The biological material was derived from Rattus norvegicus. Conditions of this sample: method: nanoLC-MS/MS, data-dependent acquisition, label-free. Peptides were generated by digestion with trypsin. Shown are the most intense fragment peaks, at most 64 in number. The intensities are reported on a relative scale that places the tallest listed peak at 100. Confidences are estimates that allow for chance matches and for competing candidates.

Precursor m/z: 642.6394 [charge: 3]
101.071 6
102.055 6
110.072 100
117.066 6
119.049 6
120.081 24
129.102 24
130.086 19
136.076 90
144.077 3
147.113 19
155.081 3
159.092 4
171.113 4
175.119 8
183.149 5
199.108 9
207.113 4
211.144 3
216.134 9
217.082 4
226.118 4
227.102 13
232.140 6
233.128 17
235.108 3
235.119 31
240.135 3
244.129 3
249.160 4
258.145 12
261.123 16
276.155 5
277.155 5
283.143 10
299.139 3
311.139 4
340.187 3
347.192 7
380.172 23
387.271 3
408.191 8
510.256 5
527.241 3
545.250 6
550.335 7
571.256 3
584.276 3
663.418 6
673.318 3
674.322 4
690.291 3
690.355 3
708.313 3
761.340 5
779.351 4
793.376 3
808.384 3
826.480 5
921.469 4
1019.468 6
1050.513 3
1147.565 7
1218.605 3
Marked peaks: -
Peptide matches: no confident match